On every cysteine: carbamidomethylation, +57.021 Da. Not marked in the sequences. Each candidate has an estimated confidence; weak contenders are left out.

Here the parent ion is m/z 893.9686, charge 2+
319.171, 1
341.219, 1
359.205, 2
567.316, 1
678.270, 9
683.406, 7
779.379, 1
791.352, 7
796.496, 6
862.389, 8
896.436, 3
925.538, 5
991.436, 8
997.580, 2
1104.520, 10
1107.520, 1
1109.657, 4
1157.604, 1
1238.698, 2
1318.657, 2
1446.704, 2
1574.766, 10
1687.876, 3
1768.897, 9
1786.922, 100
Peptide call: VLQQK[hydroxyisobutyryl]LEAIEDDSGR
Confidence in the match: probable
Elemental formula: C75H127N21O29
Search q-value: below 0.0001
Protein match: Ubiquitin carboxyl-terminal hydrolase 14 (Usp14, Q9JMA1)
Organism: Mus musculus
Residues whose order the peaks leave open: S13-R15
Annotated peaks:
319.171, 1 (y3)
341.219, 1 (b3)
359.205, 2 (none)
567.316, 1 (none)
678.270, 9 (y6)
683.406, 7 (b5)
779.379, 1 (y13-NH3^2)
791.352, 7 (y7)
796.496, 6 (b6)
862.389, 8 (y8)
896.436, 3 (none)
925.538, 5 (b7)
991.436, 8 (y9)
997.580, 2 (none)
1104.520, 10 (y10)
1107.520, 1 (none)
1109.657, 4 (b9)
1157.604, 1 (none)
1238.698, 2 (b10)
1318.657, 2 (y11)
1446.704, 2 (y12)
1574.766, 10 (y13)
1687.876, 3 (y14)
1768.897, 9 (none)
1786.922, 100 (parent)

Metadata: The sample was sourced from Mus musculus. Proteins were proteolysed with trypsin. Tandem mass spectra were obtained on timsTOF Pro. Fragment peaks have been charge-reduced to 1+ wherever their charge could be determined.